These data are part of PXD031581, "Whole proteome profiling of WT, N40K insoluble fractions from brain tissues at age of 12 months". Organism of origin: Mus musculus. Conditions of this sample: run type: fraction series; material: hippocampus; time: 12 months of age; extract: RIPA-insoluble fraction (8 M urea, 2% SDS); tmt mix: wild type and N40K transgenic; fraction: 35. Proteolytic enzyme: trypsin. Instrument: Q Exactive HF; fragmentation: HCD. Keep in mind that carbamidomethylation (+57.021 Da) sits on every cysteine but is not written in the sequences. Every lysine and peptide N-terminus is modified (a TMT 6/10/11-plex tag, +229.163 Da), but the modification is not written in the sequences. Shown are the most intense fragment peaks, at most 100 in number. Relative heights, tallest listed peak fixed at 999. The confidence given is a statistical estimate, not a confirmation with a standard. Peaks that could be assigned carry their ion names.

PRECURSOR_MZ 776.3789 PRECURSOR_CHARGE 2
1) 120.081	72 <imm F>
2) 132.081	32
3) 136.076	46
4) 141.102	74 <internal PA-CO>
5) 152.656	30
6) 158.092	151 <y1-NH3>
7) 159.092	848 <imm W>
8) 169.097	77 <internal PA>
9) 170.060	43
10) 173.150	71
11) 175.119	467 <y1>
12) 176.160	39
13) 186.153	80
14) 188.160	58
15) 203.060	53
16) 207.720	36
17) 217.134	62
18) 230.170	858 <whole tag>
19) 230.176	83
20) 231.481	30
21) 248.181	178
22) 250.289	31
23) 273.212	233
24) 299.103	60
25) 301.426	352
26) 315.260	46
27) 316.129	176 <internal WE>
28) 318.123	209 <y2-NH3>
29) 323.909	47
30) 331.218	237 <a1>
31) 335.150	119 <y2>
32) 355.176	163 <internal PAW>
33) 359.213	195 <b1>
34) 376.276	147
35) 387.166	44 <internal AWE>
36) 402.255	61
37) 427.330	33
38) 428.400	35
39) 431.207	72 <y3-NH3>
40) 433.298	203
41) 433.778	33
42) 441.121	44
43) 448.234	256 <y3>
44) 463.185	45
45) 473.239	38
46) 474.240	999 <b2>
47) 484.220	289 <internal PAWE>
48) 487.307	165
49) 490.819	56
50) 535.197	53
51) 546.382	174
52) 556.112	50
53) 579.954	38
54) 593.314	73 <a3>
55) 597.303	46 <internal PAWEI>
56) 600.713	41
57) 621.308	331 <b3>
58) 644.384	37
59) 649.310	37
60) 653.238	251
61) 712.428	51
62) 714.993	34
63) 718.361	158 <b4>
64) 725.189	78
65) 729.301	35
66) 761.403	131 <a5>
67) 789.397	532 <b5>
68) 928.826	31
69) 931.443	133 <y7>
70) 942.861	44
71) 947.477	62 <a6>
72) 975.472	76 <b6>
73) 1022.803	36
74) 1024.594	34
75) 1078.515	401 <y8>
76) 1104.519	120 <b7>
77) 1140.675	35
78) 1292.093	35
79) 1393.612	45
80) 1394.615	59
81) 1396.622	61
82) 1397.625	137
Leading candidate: EDFPAWEICR, 99%
PTMs: only the fixed ones
Formula: C67[13C]4H103N16[15N]O20S
Theoretical neutral mass: 1550.7391 Da
Precursor error: +2.7 ppm
Share of listed intensity explained: 66%
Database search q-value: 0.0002
Source protein: Stabilizer of axonemal microtubules 2 (Saxo2, Q8BQB6)
Position in protein: 283-292
Taxon: Mus musculus
Measured neutral mass: 1550.743 Da
Residues the ladder does not order: none